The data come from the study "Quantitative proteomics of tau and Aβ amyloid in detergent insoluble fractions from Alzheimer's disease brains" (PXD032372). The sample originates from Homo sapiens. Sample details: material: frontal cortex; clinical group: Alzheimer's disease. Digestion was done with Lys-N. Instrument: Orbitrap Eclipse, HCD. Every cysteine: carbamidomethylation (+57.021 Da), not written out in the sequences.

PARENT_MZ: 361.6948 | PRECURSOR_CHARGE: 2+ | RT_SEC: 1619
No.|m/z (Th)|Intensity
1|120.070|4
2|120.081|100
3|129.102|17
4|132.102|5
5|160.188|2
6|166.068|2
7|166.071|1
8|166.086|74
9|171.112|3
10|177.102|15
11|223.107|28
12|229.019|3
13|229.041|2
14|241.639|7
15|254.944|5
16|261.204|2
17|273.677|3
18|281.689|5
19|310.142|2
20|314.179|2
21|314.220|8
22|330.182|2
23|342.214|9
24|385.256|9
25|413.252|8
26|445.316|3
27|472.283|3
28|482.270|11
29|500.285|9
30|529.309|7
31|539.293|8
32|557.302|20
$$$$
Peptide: KGGVASGF, 99%
Mods: none | Formula: C32H51N9O10 | Calculated monoisotopic mass: 721.3759 Da | Precursor error: -1.2 ppm | Matched intensity: 80% | Bond coverage: 4 of 7 | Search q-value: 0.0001 | Measured neutral mass: 721.375 Da | Stretches of unproven order: K1-V4
Annotation: [(120.081, "F immonium"), (166.086, "y1"), (171.112, "int VA"), (223.107, "y2"), (241.639, "b6-H2O++"), (310.142, "y3"), (314.220, "a4"), (342.214, "b4"), (385.256, "a5"), (413.252, "b5"), (482.270, "b6-H2O"), (500.285, "b6"), (529.309, "a7"), (539.293, "b7-H2O"), (557.302, "b7")]